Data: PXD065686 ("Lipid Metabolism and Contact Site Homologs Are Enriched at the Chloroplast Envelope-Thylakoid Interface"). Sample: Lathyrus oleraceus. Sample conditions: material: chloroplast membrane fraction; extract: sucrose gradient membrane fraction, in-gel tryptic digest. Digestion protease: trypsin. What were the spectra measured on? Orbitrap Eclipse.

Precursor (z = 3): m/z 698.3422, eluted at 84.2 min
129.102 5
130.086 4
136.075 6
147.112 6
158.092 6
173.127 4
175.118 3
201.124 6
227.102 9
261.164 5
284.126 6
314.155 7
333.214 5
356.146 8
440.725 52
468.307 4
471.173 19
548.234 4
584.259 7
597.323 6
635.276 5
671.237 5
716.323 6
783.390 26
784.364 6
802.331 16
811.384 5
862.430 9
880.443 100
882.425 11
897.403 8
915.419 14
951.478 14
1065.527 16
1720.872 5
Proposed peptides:
#1 ISMPEEDLLNAPGETYSVK 99%
Elemental formula: C91H145N21O33S; Explained intensity: 85%; Bonds covered: 10 of 18; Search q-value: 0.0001; Order taken from the database: I1-S2, M3-D7, G13-E14, T15-Y16, S17-V18
Matched peaks: y1+ at 147.11; y3+ at 333.21; y5+ at 597.32; y7+ at 783.39; y8+ at 880.44; y8++ at 440.73; y9+ at 951.48; y10+ at 1065.53; b2+ at 201.12; b7+ at 802.33; b8+ at 915.42; y1-H2O+ at 129.10; y1-NH3+ at 130.09; y8-H2O+ at 862.43; b3-H2O+ at 314.16; b8-H2O+ at 897.40; a2+ at 173.13; int. PE at 227.10; int. PGE at 284.13; int. PEE at 356.15; int. PEED at 471.17; int. PGETY at 548.23; int. PEEDL at 584.26; imm Y at 136.08